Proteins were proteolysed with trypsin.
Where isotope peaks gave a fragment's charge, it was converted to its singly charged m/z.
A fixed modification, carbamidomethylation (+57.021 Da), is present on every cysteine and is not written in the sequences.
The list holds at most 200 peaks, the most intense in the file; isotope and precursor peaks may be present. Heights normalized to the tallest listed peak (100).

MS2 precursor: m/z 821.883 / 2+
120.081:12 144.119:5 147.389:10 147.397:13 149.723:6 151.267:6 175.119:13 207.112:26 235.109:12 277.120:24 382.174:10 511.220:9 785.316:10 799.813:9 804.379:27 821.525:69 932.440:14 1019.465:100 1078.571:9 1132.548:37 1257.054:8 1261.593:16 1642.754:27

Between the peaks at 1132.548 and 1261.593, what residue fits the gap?
A residue mass of 129.043, that of glutamate (E), matches the observed gap of 129.045.

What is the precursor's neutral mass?
A neutral mass of 1641.751 Da follows from (m/z − 1.00728) × 2.

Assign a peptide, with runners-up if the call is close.
- SFFELSQSQNHYR (prob. 99%)

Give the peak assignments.
175.119 = y1, 804.379 = y6, 932.440 = y7, 1019.465 = y8, 1132.548 = y9, 1261.593 = y10, 235.109 = b2, 382.174 = b3, 511.220 = b4, 207.112 = a2, 1642.754 = precursor, 277.120 = internal-FE, 120.081 = imm. F

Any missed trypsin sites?
Missed cleavages: none.